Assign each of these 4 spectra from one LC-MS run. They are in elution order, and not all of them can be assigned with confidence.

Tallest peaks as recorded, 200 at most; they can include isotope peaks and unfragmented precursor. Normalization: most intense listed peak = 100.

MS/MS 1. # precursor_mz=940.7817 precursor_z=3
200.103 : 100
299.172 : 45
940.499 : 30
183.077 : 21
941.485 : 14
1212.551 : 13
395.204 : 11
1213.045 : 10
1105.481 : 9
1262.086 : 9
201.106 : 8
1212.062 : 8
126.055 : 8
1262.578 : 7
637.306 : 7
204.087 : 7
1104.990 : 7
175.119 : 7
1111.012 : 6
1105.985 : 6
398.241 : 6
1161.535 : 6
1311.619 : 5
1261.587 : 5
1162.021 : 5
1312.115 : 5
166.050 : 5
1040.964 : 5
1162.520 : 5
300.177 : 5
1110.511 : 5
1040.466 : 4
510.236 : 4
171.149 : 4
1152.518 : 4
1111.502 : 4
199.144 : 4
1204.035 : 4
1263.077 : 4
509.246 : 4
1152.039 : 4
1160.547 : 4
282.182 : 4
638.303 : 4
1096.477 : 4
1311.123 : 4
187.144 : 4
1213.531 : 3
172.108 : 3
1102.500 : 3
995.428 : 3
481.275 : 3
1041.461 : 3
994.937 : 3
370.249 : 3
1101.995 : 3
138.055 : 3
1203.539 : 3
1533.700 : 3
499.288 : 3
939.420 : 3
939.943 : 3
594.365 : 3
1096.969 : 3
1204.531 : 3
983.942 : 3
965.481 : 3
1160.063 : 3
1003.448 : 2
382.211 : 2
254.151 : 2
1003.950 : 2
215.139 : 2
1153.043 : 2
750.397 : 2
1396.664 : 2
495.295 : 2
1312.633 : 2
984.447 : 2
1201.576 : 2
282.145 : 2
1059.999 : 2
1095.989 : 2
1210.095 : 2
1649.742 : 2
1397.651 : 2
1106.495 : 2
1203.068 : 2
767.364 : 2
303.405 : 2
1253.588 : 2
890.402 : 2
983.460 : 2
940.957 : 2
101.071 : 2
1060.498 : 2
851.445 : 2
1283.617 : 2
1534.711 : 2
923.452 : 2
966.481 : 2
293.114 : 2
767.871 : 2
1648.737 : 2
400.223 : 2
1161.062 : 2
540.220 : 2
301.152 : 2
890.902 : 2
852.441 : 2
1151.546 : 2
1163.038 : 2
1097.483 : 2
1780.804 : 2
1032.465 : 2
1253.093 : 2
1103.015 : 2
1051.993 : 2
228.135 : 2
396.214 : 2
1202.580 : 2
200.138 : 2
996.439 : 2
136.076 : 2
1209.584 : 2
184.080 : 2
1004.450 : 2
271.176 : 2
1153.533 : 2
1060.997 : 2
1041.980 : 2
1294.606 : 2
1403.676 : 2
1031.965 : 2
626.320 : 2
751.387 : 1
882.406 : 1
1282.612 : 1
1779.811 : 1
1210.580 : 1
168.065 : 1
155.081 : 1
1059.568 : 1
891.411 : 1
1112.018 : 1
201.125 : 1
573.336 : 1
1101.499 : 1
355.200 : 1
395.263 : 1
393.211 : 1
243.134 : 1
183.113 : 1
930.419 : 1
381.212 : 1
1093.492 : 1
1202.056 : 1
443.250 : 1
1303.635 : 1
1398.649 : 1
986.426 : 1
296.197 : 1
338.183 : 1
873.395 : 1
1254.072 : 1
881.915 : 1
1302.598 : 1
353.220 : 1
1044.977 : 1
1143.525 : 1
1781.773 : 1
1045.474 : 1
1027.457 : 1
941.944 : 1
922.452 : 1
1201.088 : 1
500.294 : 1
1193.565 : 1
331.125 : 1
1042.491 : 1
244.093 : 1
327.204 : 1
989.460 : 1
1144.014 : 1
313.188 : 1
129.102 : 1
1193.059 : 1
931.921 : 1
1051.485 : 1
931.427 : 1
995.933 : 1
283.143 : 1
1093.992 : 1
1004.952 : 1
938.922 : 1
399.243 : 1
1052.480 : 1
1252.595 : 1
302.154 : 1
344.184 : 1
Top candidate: AQVVTIENSVMDHNN[HexNAc]NTIQNGYR [likely, 70%] / AQVVTIENSVMDHNNN[HexNAc]TIQNGYR [unlikely, 15%] / AQVVTIENSVMDHN[HexNAc]NNTIQNGYR [unlikely, 5%]
Localization is not certain.
Peak identities (first sequence): 200.103 b2, 299.172 b3, 183.077 b2-NH3, 395.204 y3, 1262.086 y20++ isotope, 201.106 b2 isotope, 1212.062 y19++, 1262.578 y20++ 2nd isotope, 637.306 y5, 1104.990 y17++, 175.119 y1, 398.241 b4, 1161.535 y18++, 1311.619 y21++ isotope, 1261.587 y20++, 1312.115 y21++ 2nd isotope, 1040.964 y16++ isotope, 300.177 b3 isotope, 1040.466 y16++, 171.149 internal-VV-CO, 1152.518 y18-H2O++, 199.144 internal-VV, 1204.035 y19-NH3++ isotope, 1263.077 y20++ 3rd isotope, 509.246 y4, 1096.477 y17-NH3++, 1311.123 y21++, 187.144 internal-TI-CO, 172.108 a2, 481.275 b5-H2O, 1041.461 y16++ 2nd isotope, 370.249 a4, 1203.539 y19-NH3++, 1533.700 y11, 499.288 b5, 594.365 b6-H2O, 1096.969 y17-NH3++ isotope, 1204.531 y19-NH3++ 2nd isotope, 965.481 y8, 215.139 internal-TI, 750.397 y6, 1396.664 y10, 282.145 b3-NH3, 1095.989 y17-H2O++, 1649.742 y12 isotope, 767.364 y11++, 1253.588 y20-NH3++ isotope, 890.402 y13++, 983.460 y15++, 101.071 imm Q, 851.445 y7, 1283.617 y9 isotope, 1534.711 y11 isotope, 966.481 y8 isotope, 767.871 y11++ isotope, 1648.737 y12, 301.152 internal-NSV, 890.902 y13++ isotope, 852.441 y7 isotope, 1780.804 y13 isotope, 1032.465 y16-NH3++ isotope, 1253.093 y20-NH3++, 228.135 internal-QV, 136.076 imm Y, 184.080 b2-NH3 isotope, 271.176 a3, 1031.965 y16-NH3++, 1282.612 y9, 1779.811 y13, 891.411 y13++ 2nd isotope, 201.125 internal-VT, 243.134 internal-IE, 183.113 internal-VT-H2O, 381.212 b4-NH3, 443.250 internal-VTIE, 338.183 y2, 1302.598 y21-NH3++, 1027.457 b17-NH3++, 500.294 b5 isotope, 331.125 internal-ENS, 244.093 internal-EN, 327.204 internal-QVV, 283.143 internal-NSV-H2O, 399.243 b4 isotope, 1252.595 y20-H2O++, 344.184 internal-TIE

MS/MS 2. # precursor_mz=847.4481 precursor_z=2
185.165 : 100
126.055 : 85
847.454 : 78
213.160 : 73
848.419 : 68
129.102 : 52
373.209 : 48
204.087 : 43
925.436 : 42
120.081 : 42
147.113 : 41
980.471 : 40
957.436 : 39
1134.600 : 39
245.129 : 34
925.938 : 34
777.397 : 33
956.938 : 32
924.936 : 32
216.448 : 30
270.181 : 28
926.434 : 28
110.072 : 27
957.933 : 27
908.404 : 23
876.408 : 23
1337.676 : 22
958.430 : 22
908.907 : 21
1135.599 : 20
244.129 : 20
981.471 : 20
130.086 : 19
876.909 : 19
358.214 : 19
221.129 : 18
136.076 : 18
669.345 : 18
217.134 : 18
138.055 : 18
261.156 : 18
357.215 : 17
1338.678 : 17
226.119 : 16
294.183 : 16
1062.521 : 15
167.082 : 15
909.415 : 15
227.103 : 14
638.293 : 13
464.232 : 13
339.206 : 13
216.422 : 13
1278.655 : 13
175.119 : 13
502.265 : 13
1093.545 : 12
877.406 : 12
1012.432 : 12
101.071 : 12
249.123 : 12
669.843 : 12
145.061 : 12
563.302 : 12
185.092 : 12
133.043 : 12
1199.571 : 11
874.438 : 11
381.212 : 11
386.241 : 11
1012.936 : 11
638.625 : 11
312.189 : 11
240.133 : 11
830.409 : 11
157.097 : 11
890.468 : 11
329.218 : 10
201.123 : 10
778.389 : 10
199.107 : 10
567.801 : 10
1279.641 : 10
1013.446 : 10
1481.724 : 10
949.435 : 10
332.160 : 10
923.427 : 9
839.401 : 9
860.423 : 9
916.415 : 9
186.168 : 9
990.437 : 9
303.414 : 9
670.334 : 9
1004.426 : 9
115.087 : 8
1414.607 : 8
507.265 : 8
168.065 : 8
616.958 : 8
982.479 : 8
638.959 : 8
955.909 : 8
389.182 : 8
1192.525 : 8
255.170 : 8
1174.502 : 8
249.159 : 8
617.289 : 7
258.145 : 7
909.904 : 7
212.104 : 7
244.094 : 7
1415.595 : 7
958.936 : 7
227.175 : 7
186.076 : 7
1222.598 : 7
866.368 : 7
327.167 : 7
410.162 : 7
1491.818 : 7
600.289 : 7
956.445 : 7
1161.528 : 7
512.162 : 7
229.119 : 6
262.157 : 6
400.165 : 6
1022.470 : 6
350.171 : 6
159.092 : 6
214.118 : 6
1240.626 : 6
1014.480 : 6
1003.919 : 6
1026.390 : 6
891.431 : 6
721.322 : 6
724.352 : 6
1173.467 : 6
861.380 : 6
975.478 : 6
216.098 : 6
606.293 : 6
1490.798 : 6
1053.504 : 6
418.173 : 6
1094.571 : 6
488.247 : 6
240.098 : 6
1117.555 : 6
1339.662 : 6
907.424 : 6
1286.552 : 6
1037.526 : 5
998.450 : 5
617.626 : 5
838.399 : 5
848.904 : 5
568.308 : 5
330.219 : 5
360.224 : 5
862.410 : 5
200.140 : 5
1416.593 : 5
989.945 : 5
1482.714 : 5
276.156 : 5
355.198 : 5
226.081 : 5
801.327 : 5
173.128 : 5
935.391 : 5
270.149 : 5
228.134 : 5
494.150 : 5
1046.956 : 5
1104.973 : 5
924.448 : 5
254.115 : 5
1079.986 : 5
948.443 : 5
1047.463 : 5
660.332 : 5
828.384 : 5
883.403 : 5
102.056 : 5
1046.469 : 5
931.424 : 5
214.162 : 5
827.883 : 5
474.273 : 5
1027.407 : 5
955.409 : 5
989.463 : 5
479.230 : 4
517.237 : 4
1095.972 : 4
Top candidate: LVGSPFIGC[Carbamidomethyl]TVVN[HexNAc]K [possible, 55%]
Peak identities: 185.165 a2, 213.160 b2, 129.102 y1-H2O, 120.081 imm F, 147.113 y1, 980.471 y7, 270.181 b3, 1337.676 y10, 244.129 internal-VGS, 981.471 y7 isotope, 130.086 y1-NH3, 358.214 internal-PFI, 669.345 y10++, 357.215 b4, 1338.678 y10 isotope, 226.119 internal-VGS-H2O, 464.232 y2, 339.206 b4-H2O, 1093.545 y8, 669.843 y10++ isotope, 563.302 y3, 133.043 imm C(cam), 329.218 a4, 1481.724 y12, 332.160 internal-SPF, 186.168 a2 isotope, 982.479 y7 2nd isotope, 389.182 internal-GSPF, 1222.598 y9-H2O, 1240.626 y9, 418.173 internal-GC[Carbamidomethyl]TV, 330.219 a4 isotope, 660.332 y10-H2O++, 214.162 b2 isotope

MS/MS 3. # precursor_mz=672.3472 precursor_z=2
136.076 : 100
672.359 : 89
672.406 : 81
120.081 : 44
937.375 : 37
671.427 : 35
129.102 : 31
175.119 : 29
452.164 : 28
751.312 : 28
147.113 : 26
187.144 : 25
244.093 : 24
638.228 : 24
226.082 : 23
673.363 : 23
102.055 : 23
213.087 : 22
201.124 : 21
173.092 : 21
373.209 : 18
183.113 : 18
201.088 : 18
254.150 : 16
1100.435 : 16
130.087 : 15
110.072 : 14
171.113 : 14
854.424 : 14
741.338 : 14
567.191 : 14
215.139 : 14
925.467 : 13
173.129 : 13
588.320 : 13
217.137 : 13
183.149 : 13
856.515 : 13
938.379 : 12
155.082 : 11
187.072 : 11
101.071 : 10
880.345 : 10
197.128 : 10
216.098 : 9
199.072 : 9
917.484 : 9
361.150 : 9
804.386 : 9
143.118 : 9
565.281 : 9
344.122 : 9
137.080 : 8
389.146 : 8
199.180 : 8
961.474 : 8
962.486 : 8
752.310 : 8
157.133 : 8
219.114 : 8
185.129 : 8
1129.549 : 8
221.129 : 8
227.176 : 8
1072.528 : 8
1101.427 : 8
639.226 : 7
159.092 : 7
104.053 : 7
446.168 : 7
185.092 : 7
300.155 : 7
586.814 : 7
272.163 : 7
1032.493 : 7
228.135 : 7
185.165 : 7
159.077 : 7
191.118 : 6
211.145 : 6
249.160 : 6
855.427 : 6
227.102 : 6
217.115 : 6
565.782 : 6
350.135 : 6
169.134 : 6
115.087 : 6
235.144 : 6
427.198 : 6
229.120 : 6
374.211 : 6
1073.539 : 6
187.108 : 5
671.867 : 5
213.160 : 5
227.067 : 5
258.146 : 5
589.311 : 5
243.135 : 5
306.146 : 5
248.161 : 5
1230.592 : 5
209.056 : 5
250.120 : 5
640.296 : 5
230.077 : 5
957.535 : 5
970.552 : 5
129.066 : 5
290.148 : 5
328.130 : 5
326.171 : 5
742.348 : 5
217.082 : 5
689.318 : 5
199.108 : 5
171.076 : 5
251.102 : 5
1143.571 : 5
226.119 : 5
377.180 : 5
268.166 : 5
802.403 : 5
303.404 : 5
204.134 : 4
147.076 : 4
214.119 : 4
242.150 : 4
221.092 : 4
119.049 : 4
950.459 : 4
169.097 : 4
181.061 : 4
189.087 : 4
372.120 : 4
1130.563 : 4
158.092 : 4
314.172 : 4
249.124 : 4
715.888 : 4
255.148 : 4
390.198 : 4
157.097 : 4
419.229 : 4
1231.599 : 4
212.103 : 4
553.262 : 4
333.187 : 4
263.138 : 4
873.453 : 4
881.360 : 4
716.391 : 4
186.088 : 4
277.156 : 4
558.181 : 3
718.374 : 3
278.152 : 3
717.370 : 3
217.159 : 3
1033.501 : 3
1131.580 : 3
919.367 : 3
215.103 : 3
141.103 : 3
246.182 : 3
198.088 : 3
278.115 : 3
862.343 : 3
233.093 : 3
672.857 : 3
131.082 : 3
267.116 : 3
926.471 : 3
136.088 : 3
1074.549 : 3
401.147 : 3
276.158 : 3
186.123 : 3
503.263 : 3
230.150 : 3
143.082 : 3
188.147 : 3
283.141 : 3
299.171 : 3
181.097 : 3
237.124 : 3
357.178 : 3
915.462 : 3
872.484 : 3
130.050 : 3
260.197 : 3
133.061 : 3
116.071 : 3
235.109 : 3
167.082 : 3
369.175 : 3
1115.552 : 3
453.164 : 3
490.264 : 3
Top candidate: TIPDISEPGTWK [probable, 90%]
Peak identities: 129.102 y1-H2O, 147.113 y1, 187.144 a2, 102.055 imm E, 130.087 y1-NH3, 215.139 b2, 588.320 y5, 197.128 b2-H2O, 917.484 y8, 804.386 y7, 565.281 y10++, 1129.549 y10, 159.092 imm W, 1032.493 y9, 565.782 y10++ isotope, 333.187 y2, 717.370 y6, 1033.501 y9 isotope, 188.147 a2 isotope

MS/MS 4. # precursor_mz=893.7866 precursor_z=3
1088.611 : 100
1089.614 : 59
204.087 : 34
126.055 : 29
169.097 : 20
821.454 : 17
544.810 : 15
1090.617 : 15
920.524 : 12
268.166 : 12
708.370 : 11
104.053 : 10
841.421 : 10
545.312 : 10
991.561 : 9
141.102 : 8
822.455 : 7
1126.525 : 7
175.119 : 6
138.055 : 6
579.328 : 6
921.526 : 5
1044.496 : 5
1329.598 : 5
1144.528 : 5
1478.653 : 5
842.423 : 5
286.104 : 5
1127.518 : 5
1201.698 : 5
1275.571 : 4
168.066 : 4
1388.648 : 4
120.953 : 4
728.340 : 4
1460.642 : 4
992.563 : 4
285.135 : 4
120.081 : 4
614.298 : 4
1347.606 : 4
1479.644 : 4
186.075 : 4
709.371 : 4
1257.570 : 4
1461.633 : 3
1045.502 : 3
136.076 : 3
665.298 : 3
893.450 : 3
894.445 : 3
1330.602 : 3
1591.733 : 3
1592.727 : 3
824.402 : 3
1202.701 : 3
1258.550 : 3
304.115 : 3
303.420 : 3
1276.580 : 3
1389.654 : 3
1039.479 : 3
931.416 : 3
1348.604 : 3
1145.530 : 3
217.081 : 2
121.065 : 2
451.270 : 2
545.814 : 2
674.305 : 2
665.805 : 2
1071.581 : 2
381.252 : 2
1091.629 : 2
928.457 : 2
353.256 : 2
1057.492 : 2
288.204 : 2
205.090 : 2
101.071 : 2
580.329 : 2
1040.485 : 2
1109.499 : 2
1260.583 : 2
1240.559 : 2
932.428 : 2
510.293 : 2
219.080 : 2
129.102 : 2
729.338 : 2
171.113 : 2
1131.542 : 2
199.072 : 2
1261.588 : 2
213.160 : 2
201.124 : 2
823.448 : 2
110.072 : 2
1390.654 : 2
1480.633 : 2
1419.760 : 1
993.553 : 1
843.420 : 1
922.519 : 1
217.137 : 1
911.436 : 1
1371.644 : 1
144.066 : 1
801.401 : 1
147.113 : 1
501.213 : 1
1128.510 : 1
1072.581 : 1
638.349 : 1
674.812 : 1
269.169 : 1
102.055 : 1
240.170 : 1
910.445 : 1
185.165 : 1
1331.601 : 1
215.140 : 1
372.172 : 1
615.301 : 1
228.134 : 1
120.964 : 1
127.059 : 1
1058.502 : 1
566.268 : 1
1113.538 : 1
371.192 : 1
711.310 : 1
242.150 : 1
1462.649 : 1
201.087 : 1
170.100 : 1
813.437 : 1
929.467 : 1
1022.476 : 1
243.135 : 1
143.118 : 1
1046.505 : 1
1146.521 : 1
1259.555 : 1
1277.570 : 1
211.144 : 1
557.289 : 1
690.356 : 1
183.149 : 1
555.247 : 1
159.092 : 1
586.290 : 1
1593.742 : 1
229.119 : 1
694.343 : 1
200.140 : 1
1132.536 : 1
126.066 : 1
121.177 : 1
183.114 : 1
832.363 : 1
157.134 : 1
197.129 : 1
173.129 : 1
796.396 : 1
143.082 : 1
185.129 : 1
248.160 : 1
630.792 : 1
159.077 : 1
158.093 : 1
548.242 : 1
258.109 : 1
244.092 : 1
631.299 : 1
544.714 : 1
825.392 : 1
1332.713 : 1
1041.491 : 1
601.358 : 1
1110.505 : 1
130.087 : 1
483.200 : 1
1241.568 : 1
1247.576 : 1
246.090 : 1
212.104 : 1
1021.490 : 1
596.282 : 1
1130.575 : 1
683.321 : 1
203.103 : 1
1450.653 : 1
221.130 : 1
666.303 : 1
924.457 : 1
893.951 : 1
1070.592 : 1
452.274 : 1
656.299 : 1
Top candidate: FHSELNISES[HexNAc]MIPAVIEQYLR [likely, 65%] / FHSELNIS[HexNAc]ESMIPAVIEQYLR [unlikely, 20%]
Localization is not certain.
Peak identities (first sequence): 1088.611 y9, 1089.614 y9 isotope, 169.097 internal-PA, 821.454 y6, 544.810 y9++, 1090.617 y9 2nd isotope, 920.524 y7, 268.166 internal-PAV, 708.370 y5, 104.053 imm M, 841.421 b7, 545.312 y9++ isotope, 991.561 y8, 141.102 internal-PA-CO, 822.455 y6 isotope, 175.119 y1, 579.328 y4, 921.526 y7 isotope, 1329.598 b10-H2O, 1478.653 b11, 842.423 b7 isotope, 1201.698 y10, 728.340 b6, 1460.642 b11-H2O, 992.563 y8 isotope, 285.135 b2, 120.081 imm F, 614.298 b5, 1347.606 b10, 1479.644 b11 isotope, 709.371 y5 isotope, 1461.633 b11-H2O isotope, 136.076 imm Y, 665.298 b10-H2O++, 1330.602 b10-H2O isotope, 1591.733 b12, 1592.727 b12 isotope, 824.402 b7-NH3, 1202.701 y10 isotope, 1039.479 b9-H2O, 1348.604 b10 isotope, 217.081 internal-SE, 451.270 y3, 545.814 y9++ 2nd isotope, 674.305 b10++, 665.805 b10-H2O++ isotope, 1071.581 y9-NH3, 381.252 internal-IPAV, 1091.629 y9 3rd isotope, 928.457 b8, 1057.492 b9, 288.204 y2, 101.071 imm Q, 580.329 y4 isotope, 1040.485 b9-H2O isotope, 510.293 internal-PAVIE, 729.338 b6 isotope, 171.113 internal-AV, 199.072 internal-SE-H2O, 213.160 internal-VI, 201.124 internal-IS, 110.072 imm H, 843.420 b7 2nd isotope, 911.436 b8-NH3, 501.213 b4, 1072.581 y9-NH3 isotope, 638.349 internal-PAVIEQ, 674.812 b10++ isotope, 269.169 internal-PAV isotope, 102.055 imm E, 910.445 b8-H2O, 185.165 internal-VI-CO, 1331.601 b10-H2O 2nd isotope, 215.140 internal-EL-CO, 372.172 b3, 615.301 b5 isotope, 228.134 internal-LN, 1058.502 b9 isotope, 371.192 internal-IEQ, 711.310 b6-NH3, 1462.649 b11-H2O 2nd isotope, 170.100 internal-PA isotope, 929.467 b8 isotope, 243.135 internal-EL, 143.118 internal-AV-CO, 211.144 internal-IP, 690.356 y5-H2O, 183.149 internal-IP-CO, 1593.742 b12 2nd isotope, 200.140 internal-LN-CO, 183.114 internal-IS-H2O, 173.129 internal-IS-CO, 158.093 y1-NH3, 258.109 internal-EQ, 1041.491 b9-H2O 2nd isotope, 601.358 y10++, 483.200 b4-H2O, 596.282 b5-H2O, 1450.653 a11, 666.303 b10-H2O++ 2nd isotope, 1070.592 y9-H2O, 452.274 y3 isotope

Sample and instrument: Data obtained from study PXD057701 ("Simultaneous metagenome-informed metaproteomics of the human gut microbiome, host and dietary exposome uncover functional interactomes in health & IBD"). Species listed for the study: Homo sapiens and Mus musculus. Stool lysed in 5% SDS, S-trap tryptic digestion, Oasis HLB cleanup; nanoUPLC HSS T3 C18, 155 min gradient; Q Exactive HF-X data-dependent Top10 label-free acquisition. Enzyme used for proteolysis: trypsin. Fragmentation by HCD.